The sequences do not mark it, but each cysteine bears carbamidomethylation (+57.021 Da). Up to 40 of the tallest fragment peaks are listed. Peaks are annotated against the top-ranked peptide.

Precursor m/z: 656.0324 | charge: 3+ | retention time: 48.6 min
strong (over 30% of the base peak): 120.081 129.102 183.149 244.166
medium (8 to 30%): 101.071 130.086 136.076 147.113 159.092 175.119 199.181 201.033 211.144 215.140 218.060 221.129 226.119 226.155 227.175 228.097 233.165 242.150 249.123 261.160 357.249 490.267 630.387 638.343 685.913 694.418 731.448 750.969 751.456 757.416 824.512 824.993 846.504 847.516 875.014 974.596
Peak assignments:
  147.113 y1 +K
  244.166 y2 +P
  357.249 y3 +L
  846.504 y7
  974.596 y8 +K
  630.387 y11++ +ATL
  694.418 y12++ +Q
  750.969 y13++ +I
  875.014 y15++ +TF
  218.060 b2 +GC
  129.102 y1-H2O
  130.086 y1-NH3
  226.155 y2-H2O
  685.913 y12-NH3++
  183.149 int(LP-CO)
  199.181 int(LL-CO)
  211.144 int(LP)
  215.140 int(TL)
  221.129 int(TF-CO)
  227.175 int(LL)
  233.165 int(FI-CO)
  242.150 int(IQ)
  249.123 int(TF)
  261.160 int(FI)
  490.267 int(TFIQ)
  101.071 immonium Q
  120.081 immonium F
  136.076 immonium Y
Peptide candidates:
1) GCTFIQATLKYNVLLPK (very strong)
Modified residues: only the fixed ones; Formula: C91H148N22O24S; Error: -0.2 ppm; Explained intensity: 77%; Bonds covered: 9 of 16; Observed mass: 1965.075 Da

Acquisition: Fragmented using HCD. Origin: chemical peptide synthesis.